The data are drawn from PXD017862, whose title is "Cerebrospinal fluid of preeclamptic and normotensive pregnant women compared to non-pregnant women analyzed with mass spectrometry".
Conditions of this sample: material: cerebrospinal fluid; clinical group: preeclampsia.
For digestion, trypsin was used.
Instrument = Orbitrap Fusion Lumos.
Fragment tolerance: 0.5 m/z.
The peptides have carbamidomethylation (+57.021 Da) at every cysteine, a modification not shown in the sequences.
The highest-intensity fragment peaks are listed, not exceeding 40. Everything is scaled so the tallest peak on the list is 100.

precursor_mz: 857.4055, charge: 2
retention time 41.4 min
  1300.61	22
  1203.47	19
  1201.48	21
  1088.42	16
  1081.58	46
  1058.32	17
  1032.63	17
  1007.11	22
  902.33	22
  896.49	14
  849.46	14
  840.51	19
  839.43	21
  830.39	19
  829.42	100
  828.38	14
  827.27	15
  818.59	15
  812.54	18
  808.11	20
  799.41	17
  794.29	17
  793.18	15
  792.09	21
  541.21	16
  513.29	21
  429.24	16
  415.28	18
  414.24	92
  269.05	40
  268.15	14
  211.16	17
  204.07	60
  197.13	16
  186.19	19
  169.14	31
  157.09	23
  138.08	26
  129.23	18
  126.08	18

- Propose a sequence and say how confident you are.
  MHCSAEGEWLVPIGK (prob. 99%)

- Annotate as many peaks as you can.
  y2-H2O at 186.19 | y2 at 204.07 | b2 at 269.05 | y4 at 414.24 | y4 iso1 at 415.28 | b3 at 429.24 | y5 at 513.29 | y14 2+ at 792.09 | y7 at 812.54 | b8 at 902.33 | b9 at 1088.42 | b10 at 1201.48 | b11 at 1300.61

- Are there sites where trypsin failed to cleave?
  It has none.

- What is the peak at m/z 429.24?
  The m/z 429.24 peak is b3, meaning the first 3 residues (MHC), charge 1+.